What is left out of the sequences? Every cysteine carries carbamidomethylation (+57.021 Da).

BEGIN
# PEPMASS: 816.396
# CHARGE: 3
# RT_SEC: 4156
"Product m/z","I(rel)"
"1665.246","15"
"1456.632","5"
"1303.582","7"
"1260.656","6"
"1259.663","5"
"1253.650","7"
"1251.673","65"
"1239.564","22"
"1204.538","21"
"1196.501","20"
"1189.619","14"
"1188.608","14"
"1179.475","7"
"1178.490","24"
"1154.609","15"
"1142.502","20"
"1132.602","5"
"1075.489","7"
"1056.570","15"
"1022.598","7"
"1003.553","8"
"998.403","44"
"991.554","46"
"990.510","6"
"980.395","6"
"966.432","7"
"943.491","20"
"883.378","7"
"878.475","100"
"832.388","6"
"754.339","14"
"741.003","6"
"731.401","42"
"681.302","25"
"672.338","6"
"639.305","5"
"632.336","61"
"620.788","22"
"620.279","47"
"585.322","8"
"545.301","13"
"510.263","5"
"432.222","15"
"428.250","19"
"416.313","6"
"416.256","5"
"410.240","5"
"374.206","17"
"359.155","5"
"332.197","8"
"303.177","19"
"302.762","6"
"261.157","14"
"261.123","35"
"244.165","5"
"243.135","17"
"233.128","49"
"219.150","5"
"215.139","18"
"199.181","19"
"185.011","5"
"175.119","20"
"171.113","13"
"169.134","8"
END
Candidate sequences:
* PVANQEDEDPTPYLFVSLEQR [0.99]
Modifications: none
Share of listed intensity explained: 63%
Cleavages seen: 15 of 20
Residues whose order the peaks leave open: P1-Q5, P10-T11
Annotation: 169.134 (a2) | 171.113 (int. VA) | 175.119 (y1) | 215.139 (int. LE-CO) | 233.128 (int. PY-CO) | 243.135 (int. LE) | 261.123 (int. PY) | 261.157 (int. LF) | 303.177 (y2) | 374.206 (int. PYL) | 432.222 (y3) | 510.263 (b5) | 545.301 (y4) | 632.336 (y5) | 639.305 (b6) | 731.401 (y6) | 754.339 (b7) | 878.475 (y7) | 883.378 (b8) | 980.395 (b9-H2O) | 991.554 (y8) | 998.403 (b9) | 1154.609 (y9) | 1178.490 (b11-H2O) | 1179.475 (b11-NH3) | 1196.501 (b11) | 1251.673 (y10) | 1456.632 (b13)

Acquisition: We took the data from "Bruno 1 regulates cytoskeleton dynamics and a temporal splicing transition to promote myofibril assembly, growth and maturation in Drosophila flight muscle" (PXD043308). Organism: Drosophila melanogaster. Experimental condition: material: flight muscle. Cleaved with trypsin. MS instrument: Q Exactive HF | fragmentation: HCD.